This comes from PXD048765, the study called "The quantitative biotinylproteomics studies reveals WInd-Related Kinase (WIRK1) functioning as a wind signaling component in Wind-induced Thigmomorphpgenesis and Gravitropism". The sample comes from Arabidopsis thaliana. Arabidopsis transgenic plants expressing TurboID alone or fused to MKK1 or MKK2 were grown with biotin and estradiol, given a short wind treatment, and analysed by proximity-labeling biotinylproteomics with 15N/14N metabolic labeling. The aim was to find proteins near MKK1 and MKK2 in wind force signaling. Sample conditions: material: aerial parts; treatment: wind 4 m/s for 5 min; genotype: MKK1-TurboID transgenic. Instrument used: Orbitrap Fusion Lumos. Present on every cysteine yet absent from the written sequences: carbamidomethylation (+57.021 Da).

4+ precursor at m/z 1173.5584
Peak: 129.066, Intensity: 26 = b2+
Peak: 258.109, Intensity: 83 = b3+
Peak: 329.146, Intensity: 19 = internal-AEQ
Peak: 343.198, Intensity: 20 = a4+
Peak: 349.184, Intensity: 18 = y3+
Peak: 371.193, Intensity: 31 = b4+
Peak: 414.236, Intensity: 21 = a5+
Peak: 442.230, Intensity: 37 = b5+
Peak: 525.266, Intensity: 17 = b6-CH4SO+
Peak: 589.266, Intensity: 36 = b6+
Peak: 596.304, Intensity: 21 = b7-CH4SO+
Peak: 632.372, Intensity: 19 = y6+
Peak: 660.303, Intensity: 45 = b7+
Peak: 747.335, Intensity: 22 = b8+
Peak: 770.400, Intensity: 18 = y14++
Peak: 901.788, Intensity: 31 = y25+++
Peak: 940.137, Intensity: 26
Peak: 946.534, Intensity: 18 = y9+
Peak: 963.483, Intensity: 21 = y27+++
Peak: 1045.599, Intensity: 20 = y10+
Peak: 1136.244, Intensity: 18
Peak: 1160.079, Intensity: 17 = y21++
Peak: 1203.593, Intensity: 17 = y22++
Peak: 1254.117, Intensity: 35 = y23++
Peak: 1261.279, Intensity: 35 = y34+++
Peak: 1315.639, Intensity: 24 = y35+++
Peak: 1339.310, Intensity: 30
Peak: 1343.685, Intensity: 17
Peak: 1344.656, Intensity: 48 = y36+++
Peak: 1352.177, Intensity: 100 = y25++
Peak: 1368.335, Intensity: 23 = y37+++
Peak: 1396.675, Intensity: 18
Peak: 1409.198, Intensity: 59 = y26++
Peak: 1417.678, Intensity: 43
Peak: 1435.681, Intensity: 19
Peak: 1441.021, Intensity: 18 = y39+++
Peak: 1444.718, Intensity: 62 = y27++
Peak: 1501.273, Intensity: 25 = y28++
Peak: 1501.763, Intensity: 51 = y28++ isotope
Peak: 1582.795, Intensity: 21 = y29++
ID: GAEIAM[+15.9949]ASYCSELQYLANPVTSHVQSAEQHNQDVNSLGLISSR (0.99)
Formula: C197H312N58O71S2; Theoretical neutral mass: 4690.2028 Da; Error: +0.4 ppm; Neutral mass: 4690.204 Da; Residues whose order the peaks leave open: G1-A2, C10-Q14, P19-V20, H23-Q29, H30-D33, N35-L37, G38-I40, S41-R43